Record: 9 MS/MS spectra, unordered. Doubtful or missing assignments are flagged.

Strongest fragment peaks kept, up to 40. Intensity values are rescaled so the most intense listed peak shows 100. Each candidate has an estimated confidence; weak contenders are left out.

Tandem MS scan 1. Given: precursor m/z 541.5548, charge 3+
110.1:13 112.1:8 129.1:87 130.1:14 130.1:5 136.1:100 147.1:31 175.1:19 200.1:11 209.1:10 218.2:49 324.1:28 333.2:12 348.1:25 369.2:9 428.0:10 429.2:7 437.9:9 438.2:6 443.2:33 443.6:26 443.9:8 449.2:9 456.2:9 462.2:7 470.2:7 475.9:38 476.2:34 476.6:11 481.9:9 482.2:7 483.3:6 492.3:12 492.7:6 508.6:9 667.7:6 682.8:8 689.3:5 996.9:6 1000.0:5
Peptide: SSPPSPY(ph)MGFSGNSK
Posterior probability: 0.25
Other contenders: S(ph)QM(ox)EEEKTEM(ox)IR - 0.25; SQM(ox)EEEKT(ph)EM(ox)IR - 0.20
Identified fragments for the leading candidate: y1 +K at 147.1, y3 +NS at 348.1, y5 +SG at 492.3, b2 +SS at 175.1, b4 +PP at 369.2, b5 +S at 456.2, b9 2+ at 492.7, y1-H2O at 129.1, b5-H2O at 438.2

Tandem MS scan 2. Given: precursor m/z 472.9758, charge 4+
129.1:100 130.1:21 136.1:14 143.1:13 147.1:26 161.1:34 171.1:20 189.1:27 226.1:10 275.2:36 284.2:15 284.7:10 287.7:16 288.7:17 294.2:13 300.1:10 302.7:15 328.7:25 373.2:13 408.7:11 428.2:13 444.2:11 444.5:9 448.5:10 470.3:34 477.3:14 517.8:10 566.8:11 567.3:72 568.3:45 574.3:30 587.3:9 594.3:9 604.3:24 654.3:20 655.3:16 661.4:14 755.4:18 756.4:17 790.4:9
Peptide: no reliable match

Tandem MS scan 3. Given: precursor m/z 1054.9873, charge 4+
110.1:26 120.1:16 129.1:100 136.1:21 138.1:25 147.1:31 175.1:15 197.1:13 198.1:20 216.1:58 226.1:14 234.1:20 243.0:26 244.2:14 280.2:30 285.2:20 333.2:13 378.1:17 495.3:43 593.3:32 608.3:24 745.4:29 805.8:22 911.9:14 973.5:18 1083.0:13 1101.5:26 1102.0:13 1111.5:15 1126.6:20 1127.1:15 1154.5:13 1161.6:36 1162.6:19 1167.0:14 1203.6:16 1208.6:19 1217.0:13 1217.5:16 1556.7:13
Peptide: not identified

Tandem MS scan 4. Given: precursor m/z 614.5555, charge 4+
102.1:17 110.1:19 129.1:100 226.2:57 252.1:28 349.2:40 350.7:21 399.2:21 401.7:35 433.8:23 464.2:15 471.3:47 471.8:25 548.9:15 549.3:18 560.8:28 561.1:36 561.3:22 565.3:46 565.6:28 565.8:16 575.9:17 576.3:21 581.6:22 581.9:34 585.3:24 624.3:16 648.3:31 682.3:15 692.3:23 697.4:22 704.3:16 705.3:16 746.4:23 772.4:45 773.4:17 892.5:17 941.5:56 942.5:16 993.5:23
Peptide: no confident match

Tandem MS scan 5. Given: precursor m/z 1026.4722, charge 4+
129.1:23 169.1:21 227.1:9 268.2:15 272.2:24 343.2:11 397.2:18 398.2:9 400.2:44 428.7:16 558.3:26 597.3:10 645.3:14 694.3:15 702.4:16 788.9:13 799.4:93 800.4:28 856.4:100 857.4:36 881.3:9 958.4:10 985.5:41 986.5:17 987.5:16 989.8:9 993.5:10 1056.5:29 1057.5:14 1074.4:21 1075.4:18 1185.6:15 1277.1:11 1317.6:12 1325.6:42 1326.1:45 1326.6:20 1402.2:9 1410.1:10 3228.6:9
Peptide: not identified

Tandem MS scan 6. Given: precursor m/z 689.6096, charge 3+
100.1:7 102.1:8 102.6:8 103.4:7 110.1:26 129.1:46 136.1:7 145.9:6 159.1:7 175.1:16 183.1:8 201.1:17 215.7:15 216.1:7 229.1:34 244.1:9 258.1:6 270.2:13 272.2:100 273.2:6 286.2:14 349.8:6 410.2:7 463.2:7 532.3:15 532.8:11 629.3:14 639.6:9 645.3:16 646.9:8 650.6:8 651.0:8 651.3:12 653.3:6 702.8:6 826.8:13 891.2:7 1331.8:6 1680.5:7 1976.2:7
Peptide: no peptide assigned

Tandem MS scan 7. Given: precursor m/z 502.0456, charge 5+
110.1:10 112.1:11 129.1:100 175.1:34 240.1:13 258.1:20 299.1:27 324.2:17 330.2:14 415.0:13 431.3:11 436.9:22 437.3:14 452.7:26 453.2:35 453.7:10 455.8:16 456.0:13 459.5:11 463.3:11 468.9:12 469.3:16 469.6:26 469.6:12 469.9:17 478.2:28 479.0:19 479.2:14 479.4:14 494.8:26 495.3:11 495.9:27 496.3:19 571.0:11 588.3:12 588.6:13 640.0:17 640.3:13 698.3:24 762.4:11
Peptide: unassigned

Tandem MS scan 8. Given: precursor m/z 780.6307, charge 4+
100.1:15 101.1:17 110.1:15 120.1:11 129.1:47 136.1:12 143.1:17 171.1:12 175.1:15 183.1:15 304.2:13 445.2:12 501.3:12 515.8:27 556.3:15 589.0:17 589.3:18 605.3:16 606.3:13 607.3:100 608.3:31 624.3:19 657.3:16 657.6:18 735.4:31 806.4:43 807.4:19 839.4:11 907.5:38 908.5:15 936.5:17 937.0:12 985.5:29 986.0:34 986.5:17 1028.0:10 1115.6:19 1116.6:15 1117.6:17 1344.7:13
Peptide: unassigned

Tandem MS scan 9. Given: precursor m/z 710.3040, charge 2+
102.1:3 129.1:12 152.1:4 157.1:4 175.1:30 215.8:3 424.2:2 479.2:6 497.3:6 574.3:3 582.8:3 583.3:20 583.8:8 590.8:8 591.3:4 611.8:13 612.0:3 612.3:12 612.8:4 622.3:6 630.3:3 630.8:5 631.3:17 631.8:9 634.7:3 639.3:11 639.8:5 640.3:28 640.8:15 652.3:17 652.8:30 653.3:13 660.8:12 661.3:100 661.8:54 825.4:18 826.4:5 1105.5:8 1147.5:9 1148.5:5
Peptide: not identified

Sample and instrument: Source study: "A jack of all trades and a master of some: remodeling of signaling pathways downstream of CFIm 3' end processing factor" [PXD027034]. Species sampled: Homo sapiens. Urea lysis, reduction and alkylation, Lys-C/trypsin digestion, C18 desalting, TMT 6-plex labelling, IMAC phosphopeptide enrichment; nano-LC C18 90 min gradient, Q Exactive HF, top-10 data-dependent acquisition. Acquired on Q Exactive HF. The fragment scans are low resolution (about ±0.5 m/z).